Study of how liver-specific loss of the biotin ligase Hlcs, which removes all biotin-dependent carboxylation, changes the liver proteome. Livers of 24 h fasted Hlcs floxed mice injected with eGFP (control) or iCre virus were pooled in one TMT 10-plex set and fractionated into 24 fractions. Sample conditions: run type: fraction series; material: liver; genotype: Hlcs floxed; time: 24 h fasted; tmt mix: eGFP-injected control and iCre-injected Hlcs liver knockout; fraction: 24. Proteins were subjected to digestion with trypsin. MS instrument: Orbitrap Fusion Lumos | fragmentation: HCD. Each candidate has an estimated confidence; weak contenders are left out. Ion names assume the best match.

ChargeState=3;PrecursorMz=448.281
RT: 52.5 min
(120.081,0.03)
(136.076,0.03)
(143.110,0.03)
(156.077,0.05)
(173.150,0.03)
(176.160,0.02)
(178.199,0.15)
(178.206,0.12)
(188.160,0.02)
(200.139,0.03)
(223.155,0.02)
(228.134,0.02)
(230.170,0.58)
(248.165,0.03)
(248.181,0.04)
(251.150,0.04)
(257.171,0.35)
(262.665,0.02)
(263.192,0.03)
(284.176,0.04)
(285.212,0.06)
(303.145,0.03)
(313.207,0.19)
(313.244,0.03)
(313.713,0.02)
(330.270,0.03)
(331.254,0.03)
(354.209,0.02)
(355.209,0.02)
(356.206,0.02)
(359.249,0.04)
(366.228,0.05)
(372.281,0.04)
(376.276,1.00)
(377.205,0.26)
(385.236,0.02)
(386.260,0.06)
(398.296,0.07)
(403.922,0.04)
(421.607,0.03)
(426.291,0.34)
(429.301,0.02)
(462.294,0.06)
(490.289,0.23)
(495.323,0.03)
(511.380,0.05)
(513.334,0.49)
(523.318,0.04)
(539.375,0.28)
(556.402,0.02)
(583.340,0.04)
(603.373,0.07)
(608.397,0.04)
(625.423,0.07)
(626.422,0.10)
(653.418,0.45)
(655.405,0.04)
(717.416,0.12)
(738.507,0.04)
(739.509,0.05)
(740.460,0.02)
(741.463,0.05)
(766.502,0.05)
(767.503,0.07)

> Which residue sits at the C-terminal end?
It is lysine (K).

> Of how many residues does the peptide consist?
7 amino acid residues.

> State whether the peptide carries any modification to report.
Yes, this peptide carries a TMT 6/10/11-plex tag on the N-terminus, oxidation on M1 and a TMT 6/10/11-plex tag on K7.

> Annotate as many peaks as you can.
m/z 200.139: int LN-28
m/z 223.155: int LH-28
m/z 228.134: int LN
m/z 230.170: intact tag
m/z 251.150: int LH
m/z 257.171: y2(2+)
m/z 313.713: y3(2+)
m/z 359.249: y1-17
m/z 376.276: y1
m/z 377.205: b1
m/z 426.291: b2-64
m/z 462.294: a2
m/z 490.289: b2
m/z 495.323: y2-18
m/z 513.334: y2
m/z 539.375: b3-64
m/z 603.373: b3
m/z 626.422: y3
m/z 653.418: b4-64
m/z 717.416: b4
m/z 740.460: y4
m/z 766.502: b5-64

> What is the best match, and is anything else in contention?
1. [TMT6plex]-M[Oxidation]LLNLHK[TMT6plex] | secure, 99%

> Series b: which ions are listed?
b1, b2, b3 and b4.

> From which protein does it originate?
26S proteasome non-ATPase regulatory subunit 14 (Psmd14, O35593), residues 216 to 222.

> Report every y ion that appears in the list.
y1, y2, y3 and y4.